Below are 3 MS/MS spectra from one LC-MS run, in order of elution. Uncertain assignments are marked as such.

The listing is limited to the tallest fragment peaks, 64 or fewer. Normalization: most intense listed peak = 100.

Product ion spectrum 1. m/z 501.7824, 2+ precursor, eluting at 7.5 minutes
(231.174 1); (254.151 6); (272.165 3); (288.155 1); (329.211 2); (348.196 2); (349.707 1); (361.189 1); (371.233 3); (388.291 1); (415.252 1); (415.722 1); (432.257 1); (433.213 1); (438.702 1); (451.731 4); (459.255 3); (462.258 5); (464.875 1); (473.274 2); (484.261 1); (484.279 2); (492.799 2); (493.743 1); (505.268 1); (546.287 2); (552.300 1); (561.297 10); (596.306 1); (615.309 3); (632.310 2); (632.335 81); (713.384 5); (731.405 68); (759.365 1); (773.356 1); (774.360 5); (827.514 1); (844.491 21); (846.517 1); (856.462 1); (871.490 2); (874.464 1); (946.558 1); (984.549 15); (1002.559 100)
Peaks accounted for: y(3) 432.257, y(4) 561.297, y(5) 632.335, y(6) 731.405, y(7) 844.491, y(8)(2+) 473.274, b(3) 272.165, b(4) 371.233, b(8) 856.462, y(5)-NH3 615.309, y(6)-H2O 713.384, b(3)-H2O 254.151, p 1002.559
Top hit: GTLVAEREK (very high, 98%)

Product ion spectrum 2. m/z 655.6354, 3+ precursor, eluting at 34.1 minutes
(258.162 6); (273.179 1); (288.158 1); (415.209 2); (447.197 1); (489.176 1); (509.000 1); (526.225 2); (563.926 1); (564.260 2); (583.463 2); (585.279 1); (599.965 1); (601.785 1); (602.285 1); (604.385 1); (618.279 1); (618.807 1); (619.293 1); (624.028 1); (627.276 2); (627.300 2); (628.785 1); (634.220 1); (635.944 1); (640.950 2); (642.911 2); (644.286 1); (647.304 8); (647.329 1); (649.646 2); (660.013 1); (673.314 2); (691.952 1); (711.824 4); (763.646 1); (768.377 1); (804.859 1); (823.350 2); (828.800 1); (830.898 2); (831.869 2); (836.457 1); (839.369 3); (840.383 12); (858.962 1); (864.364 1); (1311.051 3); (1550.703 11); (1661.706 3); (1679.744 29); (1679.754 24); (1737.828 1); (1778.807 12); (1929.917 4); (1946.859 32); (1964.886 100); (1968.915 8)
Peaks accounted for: y(10)(2+) 647.304, y(11)(2+) 711.824, y(12) 1550.703, y(13) 1679.744, y(13)(2+) 840.383, y(14) 1778.807, y(6)-H2O(2+) 415.209, y(13)-NH3(2+) 831.869, b(4)-NH3 526.225, a(2) 258.162, p 1964.886
Top hit: WVEQEGPEYWDRNTR (moderate, 80%)

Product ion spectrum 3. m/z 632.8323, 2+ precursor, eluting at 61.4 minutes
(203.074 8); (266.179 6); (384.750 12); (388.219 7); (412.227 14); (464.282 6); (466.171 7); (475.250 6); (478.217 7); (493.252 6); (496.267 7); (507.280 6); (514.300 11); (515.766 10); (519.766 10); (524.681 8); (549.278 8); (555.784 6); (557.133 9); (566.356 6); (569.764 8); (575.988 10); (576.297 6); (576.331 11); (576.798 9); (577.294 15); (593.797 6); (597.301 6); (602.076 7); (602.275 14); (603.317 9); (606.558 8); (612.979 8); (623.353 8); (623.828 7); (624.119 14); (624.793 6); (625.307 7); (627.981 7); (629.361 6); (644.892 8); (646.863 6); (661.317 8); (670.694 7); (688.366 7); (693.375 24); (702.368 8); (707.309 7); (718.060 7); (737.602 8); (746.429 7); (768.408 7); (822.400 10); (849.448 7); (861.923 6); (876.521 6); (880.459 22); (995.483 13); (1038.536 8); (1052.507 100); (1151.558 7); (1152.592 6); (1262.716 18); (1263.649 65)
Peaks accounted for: y(4) 464.282, y(7) 880.459, y(8) 995.483, y(9) 1052.507, y(10) 1151.558, y(10)(2+) 576.297, p-H2O(2+) 623.828, y(10)(2+) M+1 576.798
Top hit: IVGDWTEGLFK (high, 85%)

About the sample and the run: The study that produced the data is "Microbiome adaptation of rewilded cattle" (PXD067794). The sample analysed here came from Bos taurus. Sample details: material: feces; setting: rewilded free-ranging herd, forest and coastal foraging; extract: microbial cell protein, in-gel tryptic digest. Protease: trypsin. Analysis was carried out on timsTOF Pro.